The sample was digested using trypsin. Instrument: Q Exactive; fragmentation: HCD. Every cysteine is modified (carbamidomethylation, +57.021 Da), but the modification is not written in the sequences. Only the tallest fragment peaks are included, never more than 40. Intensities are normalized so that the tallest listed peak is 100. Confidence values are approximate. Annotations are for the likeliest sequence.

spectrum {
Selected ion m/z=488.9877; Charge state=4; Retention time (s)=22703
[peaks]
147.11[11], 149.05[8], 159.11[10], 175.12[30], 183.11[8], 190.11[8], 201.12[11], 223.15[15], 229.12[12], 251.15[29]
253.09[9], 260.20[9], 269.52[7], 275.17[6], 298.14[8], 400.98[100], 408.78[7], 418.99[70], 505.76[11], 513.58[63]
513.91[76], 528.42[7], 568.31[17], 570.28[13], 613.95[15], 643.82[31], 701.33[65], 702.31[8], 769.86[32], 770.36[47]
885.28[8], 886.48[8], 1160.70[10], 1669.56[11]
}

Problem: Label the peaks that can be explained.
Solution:
mz,ion
175.12,y1
275.17,y4²⁺
505.76,y8²⁺
570.28,y9²⁺
643.82,y10²⁺
701.33,y11²⁺
769.86,y12²⁺
513.58,y12³⁺
613.95,y15³⁺
229.12,b2
298.14,b3-H2O
201.12,a2
513.91,y12³⁺ iso1
770.36,y12²⁺ iso1

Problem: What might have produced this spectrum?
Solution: IDSVHDFENFAEAFRR (0.99)